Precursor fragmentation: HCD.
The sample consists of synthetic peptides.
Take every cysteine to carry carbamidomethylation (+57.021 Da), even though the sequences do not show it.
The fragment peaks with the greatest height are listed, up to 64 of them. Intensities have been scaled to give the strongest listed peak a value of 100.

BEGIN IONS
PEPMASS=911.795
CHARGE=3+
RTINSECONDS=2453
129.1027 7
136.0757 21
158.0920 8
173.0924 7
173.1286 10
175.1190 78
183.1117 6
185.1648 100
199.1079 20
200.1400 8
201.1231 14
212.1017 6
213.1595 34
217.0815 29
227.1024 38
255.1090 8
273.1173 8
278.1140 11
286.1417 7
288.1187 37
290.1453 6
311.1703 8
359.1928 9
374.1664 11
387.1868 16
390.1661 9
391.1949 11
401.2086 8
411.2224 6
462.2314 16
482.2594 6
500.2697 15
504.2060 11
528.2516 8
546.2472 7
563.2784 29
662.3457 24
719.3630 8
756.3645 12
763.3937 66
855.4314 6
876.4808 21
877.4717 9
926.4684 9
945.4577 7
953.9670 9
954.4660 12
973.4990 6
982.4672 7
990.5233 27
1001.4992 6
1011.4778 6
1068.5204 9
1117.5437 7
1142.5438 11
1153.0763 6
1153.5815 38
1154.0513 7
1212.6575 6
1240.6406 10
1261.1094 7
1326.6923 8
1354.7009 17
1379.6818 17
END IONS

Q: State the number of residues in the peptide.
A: It has 24 residues.

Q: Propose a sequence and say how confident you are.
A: LVTDAVLDREQNPEYNITVTATDR (very strong, 99%)

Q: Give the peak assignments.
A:
- 136.0757: imm(Y)
- 158.0920: y1-17
- 173.0924: int TA
- 173.1286: int VT-28
- 175.1190: y1
- 183.1117: int VT-18
- 185.1648: a2
- 199.1079: int PE-28
- 201.1231: int VT
- 212.1017: int NP
- 213.1595: b2
- 217.0815: int TD
- 227.1024: int PE
- 273.1173: y2-17
- 278.1140: int YN
- 286.1417: int DAV
- 288.1187: int TDA
- 290.1453: y2
- 374.1664: y3-17
- 387.1868: int VTDA
- 390.1661: int PEY
- 391.1949: y3
- 411.2224: b4-18
- 462.2314: y4
- 482.2594: b5-18
- 500.2697: b5
- 504.2060: int NPEY
- 528.2516: int REQN
- 546.2472: y5-17
- 563.2784: y5
- 662.3457: y6
- 763.3937: y7
- 876.4808: y8
- 945.4577: y16-17(2+)
- 953.9670: y16(2+)
- 954.4660: y16(2+) 13C
- 973.4990: y9-17
- 990.5233: y9
- 1011.4778: y17(2+)
- 1117.5437: y19(2+)
- 1153.0763: y20(2+)
- 1153.5815: y10
- 1212.6575: a11
- 1240.6406: b11
- 1261.1094: y22(2+)
- 1326.6923: a12
- 1354.7009: b12
- 1379.6818: y12